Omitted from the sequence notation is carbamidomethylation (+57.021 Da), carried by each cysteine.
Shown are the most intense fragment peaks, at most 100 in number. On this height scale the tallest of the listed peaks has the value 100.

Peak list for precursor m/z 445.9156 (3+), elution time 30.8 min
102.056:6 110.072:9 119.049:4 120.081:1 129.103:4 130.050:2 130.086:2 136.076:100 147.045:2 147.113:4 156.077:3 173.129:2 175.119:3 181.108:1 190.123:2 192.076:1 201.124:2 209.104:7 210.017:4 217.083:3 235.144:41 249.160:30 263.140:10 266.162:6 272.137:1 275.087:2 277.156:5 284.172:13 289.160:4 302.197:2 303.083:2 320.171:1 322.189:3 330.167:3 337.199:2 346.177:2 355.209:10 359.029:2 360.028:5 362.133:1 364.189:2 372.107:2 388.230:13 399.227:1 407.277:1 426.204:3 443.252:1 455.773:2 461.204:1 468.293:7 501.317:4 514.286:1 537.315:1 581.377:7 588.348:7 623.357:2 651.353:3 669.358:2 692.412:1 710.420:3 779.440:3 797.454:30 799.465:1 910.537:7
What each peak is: y(1)+ +K at 147.11; y(2)+ +H at 284.17; y(3)+ +A at 355.21; y(4)+ +L at 468.29; y(5)+ +L at 581.38; y(6)+ +E at 710.42; y(7)+ +S at 797.45; y(7)++ at 399.23; y(8)+ +I at 910.54; y(8)++ at 455.77; b(2)+ +YV at 263.14; b(3)+ +Y at 426.20; y(1)-H2O+ at 129.10; y(1)-NH3+ at 130.09; y(2)-H2O+ at 266.16; y(3)-H2O+ at 337.20; y(6)-H2O+ at 692.41; y(7)-H2O+ at 779.44; a(2)+ at 235.14; int IS-CO at 173.13; int AH-CO at 181.11; int IS at 201.12; int AH at 209.10; int SE at 217.08; int YI-CO at 249.16; int YI at 277.16; int LAH at 322.19; int ISE at 330.17; int YIS-H2O at 346.18; int YIS at 364.19; int ISEL at 443.25; immonium E at 102.06; immonium H at 110.07; immonium Y at 136.08
Interpretation: YVYISELLAHK
Conf.: 0.99
Mods: none; Monoisotopic mass: 1334.7234 Da; Share of listed intensity explained: 81%; Bond coverage: 9 of 10; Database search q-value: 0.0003; From protein: Paraoxonase (PON1, A0A452QQ23); Position in protein: 234-244

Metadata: Sample origin: Ursus arctos arctos. EDTA plasma denatured with deoxycholate, reduced, alkylated, 50K MWCO filtration, permeate trypsin digested, StageTip desalted; nanoLC (C18, 60 min gradient) Q Exactive HF, data-dependent top-20 HCD, positive mode. Experimental condition: material: blood plasma (EDTA); extract: 50K MWCO filter permeate. Digested with trypsin. Instrument and fragmentation method: Q Exactive HF, HCD.